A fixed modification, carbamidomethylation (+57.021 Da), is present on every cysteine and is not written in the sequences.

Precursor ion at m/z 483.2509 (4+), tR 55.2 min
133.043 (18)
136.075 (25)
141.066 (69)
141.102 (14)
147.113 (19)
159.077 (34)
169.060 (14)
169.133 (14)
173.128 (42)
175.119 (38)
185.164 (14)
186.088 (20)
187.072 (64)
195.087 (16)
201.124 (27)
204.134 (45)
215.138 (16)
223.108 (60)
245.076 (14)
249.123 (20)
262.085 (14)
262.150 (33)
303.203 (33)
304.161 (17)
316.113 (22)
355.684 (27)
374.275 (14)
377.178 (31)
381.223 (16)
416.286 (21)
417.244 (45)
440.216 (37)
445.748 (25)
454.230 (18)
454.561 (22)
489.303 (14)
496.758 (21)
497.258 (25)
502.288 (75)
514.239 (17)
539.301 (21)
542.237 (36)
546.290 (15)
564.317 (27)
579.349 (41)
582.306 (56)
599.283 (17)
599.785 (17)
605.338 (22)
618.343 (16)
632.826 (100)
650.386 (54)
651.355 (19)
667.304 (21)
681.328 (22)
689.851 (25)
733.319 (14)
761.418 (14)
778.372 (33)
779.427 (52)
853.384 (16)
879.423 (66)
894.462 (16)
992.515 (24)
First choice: FEGHAPVTVITCEDKVK
P(correct): 0.99
Formula: C85H136N22O27S; Monoisotopic mass: 1928.9666 Da; Matched intensity: 20%; Cleavages seen: 9 of 16; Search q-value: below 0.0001; Species: Nematostella vectensis; Residues the ladder does not order: F1-A5, P6-T8, K15-V16
Explained peaks: 879.423 y7, 440.216 y7++, 542.237 b5, 778.372 y6, 497.258 y8++ isotope, 992.515 y8, 496.758 y8++, 249.123 a2, 147.113 y1, 133.043 immonium C(cam), 514.239 a5, 618.343 y5, 546.290 y9++, 489.303 y4, 374.275 y3

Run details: Taxonomy: Nematostella vectensis. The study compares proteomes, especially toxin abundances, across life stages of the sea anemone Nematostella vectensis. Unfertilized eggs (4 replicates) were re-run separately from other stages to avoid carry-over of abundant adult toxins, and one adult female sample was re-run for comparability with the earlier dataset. Peptides were produced with trypsin as the protease. For these measurements the instrument was Q Exactive and fragmentation was done by HCD.